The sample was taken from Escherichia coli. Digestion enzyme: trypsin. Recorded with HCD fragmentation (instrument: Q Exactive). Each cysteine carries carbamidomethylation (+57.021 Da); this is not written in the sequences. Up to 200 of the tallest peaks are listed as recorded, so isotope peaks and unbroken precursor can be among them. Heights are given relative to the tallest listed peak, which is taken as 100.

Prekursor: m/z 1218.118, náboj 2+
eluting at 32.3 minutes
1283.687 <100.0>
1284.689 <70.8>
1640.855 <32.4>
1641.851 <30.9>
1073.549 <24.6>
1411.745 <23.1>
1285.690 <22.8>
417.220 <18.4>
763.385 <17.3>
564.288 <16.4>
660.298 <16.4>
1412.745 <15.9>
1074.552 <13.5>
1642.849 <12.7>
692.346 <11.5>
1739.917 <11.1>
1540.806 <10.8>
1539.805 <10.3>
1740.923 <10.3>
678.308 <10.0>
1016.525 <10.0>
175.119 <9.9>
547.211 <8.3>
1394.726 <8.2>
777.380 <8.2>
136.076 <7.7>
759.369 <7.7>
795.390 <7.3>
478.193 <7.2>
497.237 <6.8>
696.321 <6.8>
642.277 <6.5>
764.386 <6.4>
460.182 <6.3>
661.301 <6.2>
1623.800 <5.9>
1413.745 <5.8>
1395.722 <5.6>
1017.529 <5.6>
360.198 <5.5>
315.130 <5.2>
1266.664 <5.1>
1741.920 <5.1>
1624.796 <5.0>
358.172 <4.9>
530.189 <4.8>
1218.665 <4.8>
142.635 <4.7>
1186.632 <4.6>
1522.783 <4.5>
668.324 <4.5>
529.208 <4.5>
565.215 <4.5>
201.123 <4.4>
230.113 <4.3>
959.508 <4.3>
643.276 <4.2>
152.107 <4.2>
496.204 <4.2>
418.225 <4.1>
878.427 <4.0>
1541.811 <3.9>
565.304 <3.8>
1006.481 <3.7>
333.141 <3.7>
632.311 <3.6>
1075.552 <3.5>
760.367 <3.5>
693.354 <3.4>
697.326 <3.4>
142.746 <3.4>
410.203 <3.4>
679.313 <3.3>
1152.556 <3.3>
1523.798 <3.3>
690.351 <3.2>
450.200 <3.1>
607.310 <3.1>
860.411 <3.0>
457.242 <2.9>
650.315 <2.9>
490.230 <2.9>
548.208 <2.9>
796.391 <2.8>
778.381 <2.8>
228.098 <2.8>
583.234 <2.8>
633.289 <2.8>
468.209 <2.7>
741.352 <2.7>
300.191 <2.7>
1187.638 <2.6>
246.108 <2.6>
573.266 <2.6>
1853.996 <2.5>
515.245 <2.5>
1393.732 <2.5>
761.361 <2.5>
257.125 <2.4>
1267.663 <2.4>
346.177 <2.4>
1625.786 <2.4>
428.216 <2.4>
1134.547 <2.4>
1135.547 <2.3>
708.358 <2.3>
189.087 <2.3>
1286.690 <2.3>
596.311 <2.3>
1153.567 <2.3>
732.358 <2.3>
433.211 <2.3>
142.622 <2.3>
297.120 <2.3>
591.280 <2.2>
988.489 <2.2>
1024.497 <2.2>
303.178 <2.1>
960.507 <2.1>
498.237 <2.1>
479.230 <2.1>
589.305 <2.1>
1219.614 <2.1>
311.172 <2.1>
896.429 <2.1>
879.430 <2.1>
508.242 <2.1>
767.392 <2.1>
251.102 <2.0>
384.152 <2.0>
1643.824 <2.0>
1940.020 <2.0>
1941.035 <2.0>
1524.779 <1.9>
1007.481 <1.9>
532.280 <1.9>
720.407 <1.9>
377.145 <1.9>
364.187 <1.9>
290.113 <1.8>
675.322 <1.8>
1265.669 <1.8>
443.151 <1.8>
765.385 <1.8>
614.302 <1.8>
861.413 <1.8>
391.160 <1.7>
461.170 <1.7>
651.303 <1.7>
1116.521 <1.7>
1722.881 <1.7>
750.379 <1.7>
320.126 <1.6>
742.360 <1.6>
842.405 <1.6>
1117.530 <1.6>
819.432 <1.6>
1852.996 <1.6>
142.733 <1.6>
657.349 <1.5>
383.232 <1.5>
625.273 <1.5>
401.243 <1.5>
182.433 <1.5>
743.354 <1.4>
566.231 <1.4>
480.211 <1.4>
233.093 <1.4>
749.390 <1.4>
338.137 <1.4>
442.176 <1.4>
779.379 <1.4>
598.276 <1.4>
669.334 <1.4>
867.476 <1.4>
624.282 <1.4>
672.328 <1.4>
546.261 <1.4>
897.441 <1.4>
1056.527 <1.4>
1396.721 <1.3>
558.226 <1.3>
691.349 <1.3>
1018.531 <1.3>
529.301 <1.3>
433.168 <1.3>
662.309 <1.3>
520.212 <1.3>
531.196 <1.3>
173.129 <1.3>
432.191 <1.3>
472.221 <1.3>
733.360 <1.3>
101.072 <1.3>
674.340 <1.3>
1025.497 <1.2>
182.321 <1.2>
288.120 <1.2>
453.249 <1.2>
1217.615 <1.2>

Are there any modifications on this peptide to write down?
Yes. Modification(s): crotonylation on K16.

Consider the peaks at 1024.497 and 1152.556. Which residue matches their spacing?
For a gap of 128.059, the match is glutamine (Q), with residue mass 128.059.

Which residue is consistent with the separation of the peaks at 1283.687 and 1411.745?
Subtraction gives 128.058, which matches the residue mass of glutamine (Q) (128.059).

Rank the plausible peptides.
STGSYSLVTQQPLGGK(+68.03)AQFGGQR
Estimated probability: 99%

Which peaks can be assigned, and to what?
1283.687 → y12
1284.689 → y12 13C
1640.855 → y15
1641.851 → y15 13C
1073.549 → y10
1411.745 → y13
1285.690 → y12 13C2
417.220 → y4
763.385 → y7
564.288 → y5
1412.745 → y13 13C
1074.552 → y10 13C
1642.849 → y15 13C2
692.346 → y6
1739.917 → y16
1540.806 → y14 13C
1539.805 → y14
1740.923 → y16 13C
678.308 → b7-H2O
1016.525 → y9
175.119 → y1
1394.726 → y13-NH3
777.380 → b8-H2O
136.076 → Imm-Y
795.390 → b8
478.193 → b5-H2O
696.321 → b7
764.386 → y7 13C
1413.745 → y13 13C2
1395.722 → y13-NH3 13C
1017.529 → y9 13C
360.198 → y3
315.130 → b4-H2O
1266.664 → y12-NH3
1741.920 → y16 13C2
358.172 → internal TQQ
1186.632 → y11
1522.783 → y14-NH3
668.324 → a7
201.123 → internal SL
230.113 → internal TQ
959.508 → y8
496.204 → b5
418.225 → y4 13C
878.427 → b9-H2O
1541.811 → y14 13C2
1006.481 → b10-H2O
333.141 → b4
1075.552 → y10 13C2
693.354 → y6 13C
697.326 → b7 13C
679.313 → b7-H2O 13C
1152.556 → b11
1523.798 → y14-NH3 13C
457.242 → internal VTQQ
796.391 → b8 13C
778.381 → b8-H2O 13C
228.098 → b3-H2O
583.234 → b6
468.209 → a5
300.191 → internal SLV
1187.638 → y11 13C
246.108 → b3
1853.996 → y17 13C
257.125 → internal QQ
1267.663 → y12-NH3 13C
346.177 → internal YSL-H2O
1134.547 → b11-H2O
1135.547 → b11-H2O 13C
189.087 → b2
1286.690 → y12 13C3
1153.567 → b11 13C
1024.497 → b10
303.178 → y2
960.507 → y8 13C
311.172 → internal GGK(+68.03)
896.429 → b9
879.430 → b9-H2O 13C
767.392 → a8
251.102 → internal SY
1940.020 → y18
1941.035 → y18 13C
1007.481 → b10-H2O 13C
364.187 → internal YSL
675.322 → y6-NH3
765.385 → y7 13C2
1722.881 → y16-NH3
320.126 → internal SYS-H2O
1852.996 → y17
233.093 → internal SY-H2O
338.137 → internal SYS
779.379 → b8-H2O 13C2
897.441 → b9 13C
1056.527 → y10-NH3
1396.721 → y13-NH3 13C2
1018.531 → y9 13C2
173.129 → internal SL-CO
101.072 → Imm-Q
1025.497 → b10 13C
453.249 → internal GK(+68.03)AQ